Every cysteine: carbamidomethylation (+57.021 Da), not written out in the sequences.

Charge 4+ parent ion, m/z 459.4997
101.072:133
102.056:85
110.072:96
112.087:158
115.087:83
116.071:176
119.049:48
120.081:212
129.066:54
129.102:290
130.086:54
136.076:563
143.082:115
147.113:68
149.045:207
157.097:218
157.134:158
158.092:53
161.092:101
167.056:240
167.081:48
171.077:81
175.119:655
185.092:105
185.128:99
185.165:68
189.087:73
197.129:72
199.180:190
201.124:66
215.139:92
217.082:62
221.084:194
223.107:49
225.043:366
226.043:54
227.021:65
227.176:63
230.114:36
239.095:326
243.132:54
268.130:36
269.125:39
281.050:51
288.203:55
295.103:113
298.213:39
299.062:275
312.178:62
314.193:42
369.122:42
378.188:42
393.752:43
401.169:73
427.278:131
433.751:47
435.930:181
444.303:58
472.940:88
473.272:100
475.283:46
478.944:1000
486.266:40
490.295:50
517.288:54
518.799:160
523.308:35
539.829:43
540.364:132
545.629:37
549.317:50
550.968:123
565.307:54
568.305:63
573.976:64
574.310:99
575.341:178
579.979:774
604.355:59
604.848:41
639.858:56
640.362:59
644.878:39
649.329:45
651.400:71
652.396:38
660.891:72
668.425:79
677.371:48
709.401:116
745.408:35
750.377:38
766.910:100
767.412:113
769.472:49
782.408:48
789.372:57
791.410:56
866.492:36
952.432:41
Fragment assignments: 175.119 (y(1) +R), 444.303 (y(3) +LR), 393.752 (y(6)^2 +TQL), 475.283 (y(7)^2 +Y), 518.799 (y(8)^2 +S), 575.341 (y(9)^2 +L), 435.930 (y(10)^3 +R), 478.944 (y(11)^3 +E), 517.288 (y(12)^3 +D), 550.968 (y(13)^3 +T), 579.979 (y(14)^3 +S), 185.092 (b(2) +PS), 401.169 (b(4) +TD), 158.092 (y(1)-17), 314.193 (y(2)-17), 427.278 (y(3)-17), 540.364 (y(4)-17), 668.425 (y(5)-17), 769.472 (y(6)-17), 644.878 (y(10)-17^2), 709.401 (y(11)-17^2), 766.910 (y(12)-17^2), 167.081 (b(2)-18), 268.130 (b(3)-18), 157.097 (a(2)), 161.092 (int(ST-28)), 171.077 (int(ST-18)), 189.087 (int(ST)), 199.180 (int(LL-28)), 201.124 (int(LS)), 217.082 (int(TD)), 227.176 (int(LL)), 230.114 (int(TQ)), 486.266 (int(ERLS)), 101.072 (Q immonium), 102.056 (E immonium), 112.087 (R-17 immonium), 136.076 (Y immonium), 767.412 (y(12)-17^2 isotope)
Interpretation: PSTDERLSYTQLLRR
Certainty: high
Modified residues: none; Mass error: -0.0 ppm; Intensity explained: 53%; Source protein: Plectin (PLEC, Q15149); Protein positions: 3986-4000; Precursor neutral mass: 1833.970 Da

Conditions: Sample organism: Homo sapiens. Sample details: material: peripheral blood mononuclear cells; treatment: untreated control; extract: nuclear proteins; method: Q Exactive LC-MS/MS. The experiment used HCD for fragmentation.